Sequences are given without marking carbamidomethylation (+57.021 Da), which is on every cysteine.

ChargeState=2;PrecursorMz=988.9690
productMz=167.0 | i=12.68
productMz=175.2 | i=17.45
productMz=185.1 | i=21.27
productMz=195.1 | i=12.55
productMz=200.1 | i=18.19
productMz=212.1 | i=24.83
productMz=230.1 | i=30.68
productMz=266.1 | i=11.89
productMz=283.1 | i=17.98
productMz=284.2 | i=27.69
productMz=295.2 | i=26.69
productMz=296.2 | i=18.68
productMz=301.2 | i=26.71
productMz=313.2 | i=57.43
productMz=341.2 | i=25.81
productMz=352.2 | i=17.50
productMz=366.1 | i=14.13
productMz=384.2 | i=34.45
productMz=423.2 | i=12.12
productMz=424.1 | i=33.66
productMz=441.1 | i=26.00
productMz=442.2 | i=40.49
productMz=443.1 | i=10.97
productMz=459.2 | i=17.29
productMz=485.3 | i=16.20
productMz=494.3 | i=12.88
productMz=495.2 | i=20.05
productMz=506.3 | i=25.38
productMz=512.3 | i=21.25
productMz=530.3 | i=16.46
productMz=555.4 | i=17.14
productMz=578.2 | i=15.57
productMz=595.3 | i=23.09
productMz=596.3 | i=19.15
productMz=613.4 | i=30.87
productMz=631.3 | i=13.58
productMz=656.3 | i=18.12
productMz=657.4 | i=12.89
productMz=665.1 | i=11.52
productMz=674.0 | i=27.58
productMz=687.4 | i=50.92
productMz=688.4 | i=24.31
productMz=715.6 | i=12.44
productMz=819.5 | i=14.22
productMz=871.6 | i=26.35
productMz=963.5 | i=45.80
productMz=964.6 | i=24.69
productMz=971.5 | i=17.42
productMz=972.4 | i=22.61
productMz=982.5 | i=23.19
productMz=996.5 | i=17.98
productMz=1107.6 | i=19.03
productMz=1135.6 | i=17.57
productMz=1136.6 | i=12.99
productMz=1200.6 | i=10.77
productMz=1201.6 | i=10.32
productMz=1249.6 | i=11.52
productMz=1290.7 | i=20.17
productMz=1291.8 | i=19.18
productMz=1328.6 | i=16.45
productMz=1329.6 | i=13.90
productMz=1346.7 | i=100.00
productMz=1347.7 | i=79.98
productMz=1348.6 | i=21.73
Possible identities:
- AGTTQATPNGDGSYTLTGHK - 99%
Formula: C82H129N25O32 | Precursor error: -0.1 ppm | Intensity explained: 51% | Bonds covered: 13 of 19 | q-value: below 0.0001 | From protein: Acyl-CoA dehydrogenase (MSMEG_1387, A0QS85) | Precursor neutral mass: 1975.923 Da | Order not fixed by the main ion series: A1-T3, T4-Q5, G10-D11, G12-S13, H19-K20
Peak assignments:
212.1,b(3)-H2O
230.1,b(3)
266.1,y(2)-H2O
284.2,y(2)
313.2,b(4)-H2O
341.2,y(3)
441.1,b(5)-H2O
442.2,y(4)
443.1,y(4) M+1
459.2,b(5)
512.3,b(6)-H2O
530.3,b(6)
555.4,y(5)
613.4,b(7)-H2O
631.3,b(7)
656.3,y(6)
674.0,y(13) 2+
819.5,y(7)
963.5,y(9)
964.6,y(9) M+1
996.5,b(11)-H2O
1135.6,y(11)
1136.6,y(11) M+1
1249.6,y(12)
1328.6,y(13)-H2O
1346.7,y(13)
1347.7,y(13) M+1

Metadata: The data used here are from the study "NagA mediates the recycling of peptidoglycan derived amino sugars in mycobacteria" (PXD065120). The material is from Mycolicibacterium smegmatis. The proteins were cleaved with trypsin. Instrument: Orbitrap Fusion. MS2 resolution: low (0.5 m/z tolerance).